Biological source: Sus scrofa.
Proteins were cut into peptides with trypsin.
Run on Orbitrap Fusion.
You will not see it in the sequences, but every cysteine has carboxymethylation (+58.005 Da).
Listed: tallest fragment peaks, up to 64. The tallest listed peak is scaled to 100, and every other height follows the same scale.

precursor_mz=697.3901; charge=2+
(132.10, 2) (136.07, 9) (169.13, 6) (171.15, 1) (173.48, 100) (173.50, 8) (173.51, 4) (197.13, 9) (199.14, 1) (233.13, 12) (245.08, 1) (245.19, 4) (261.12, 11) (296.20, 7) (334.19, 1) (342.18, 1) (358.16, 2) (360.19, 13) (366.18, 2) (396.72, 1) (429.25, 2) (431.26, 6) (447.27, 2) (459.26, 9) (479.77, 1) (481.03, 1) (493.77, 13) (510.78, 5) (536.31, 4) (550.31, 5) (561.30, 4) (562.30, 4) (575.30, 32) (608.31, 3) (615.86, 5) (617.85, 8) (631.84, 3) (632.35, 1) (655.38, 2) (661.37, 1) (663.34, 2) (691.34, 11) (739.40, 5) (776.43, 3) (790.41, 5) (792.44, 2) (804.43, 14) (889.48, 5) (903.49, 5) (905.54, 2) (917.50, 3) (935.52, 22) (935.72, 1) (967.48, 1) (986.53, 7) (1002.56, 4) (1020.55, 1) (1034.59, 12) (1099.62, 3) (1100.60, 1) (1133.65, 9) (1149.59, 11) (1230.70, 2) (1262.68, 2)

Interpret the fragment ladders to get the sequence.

Precursor m/z = 697.3901, charge = 2+, neutral mass = 1392.766 Da.

Beginning at water plus a proton (19.018), read the y ions from the C-terminus:
y1 132.10: +113.08 = L/I
y2 245.19: +113.09 = L/I
y? 739.40: +494.21 = unidentified residues
y? 935.52: +196.12 = a gap (could be P + V, in either order)
y? 1034.59: +99.07 = V
y? 1133.65: +99.06 = V
y? 1230.70: +97.05 = P
Difference between MH+ and the last y ion: 163.07 = Y

Start at 1.007 (a proton) and follow the b series from the N-terminus:
b2 261.12: +260.11 = a gap (could be L/I + M(+15.99), or P + Y, in either order)
b3 360.19: +99.07 = V
b4 459.26: +99.07 = V
b6 655.38: +196.12 = a gap (could be P + V, in either order)
b7 792.44: +137.06 = H
b9 1020.55: +228.11 = a gap (could be D + L/I, or E + V, or M + P, in either order)
b10 1149.59: +129.04 = E
b11 1262.68: +113.09 = L/I
The whole peptide (MH+ - H2O) lies 113.08 above the last b ion, matching L/I

That gives YPVV<gap 196.12>H<gap 228.11>ELL; these steps do not settle the rest. Leu and Ile weigh the same, so both are written L.

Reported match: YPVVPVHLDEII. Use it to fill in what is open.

The gap of 196.12 is PV, calculated 196.121.
The gap of 228.11 is LD, calculated 228.111.
The whole peptide comes to 1392.765 Da, against 1392.766 measured.

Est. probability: 0.99
Peak assignments: 132.10 is y1; 245.19 is y2; 739.40 is y6; 935.52 is y8; 1034.59 is y9; 1133.65 is y10; 1230.70 is y11; 615.86 is y11 2+; 261.12 is b2; 360.19 is b3; 459.26 is b4; 655.38 is b6; 792.44 is b7; 396.72 is b7 2+; 1020.55 is b9; 510.78 is b9 2+; 1149.59 is b10; 575.30 is b10 2+; 1262.68 is b11; 631.84 is b11 2+; 917.50 is y8-H2O; 342.18 is b3-H2O; 233.13 is a2; 431.26 is a4; 169.13 is int. PV-CO; 171.15 is int. VV-CO; 197.13 is int. PV; 199.14 is int. VV; 245.08 is int. DE; 296.20 is int. PVV; 334.19 is int. PVH; 358.16 is int. LDE; 366.18 is int. HLD; 447.27 is int. PVHL; 562.30 is int. PVHLD; 691.34 is int. PVHLDE; 136.07 is Imm-Y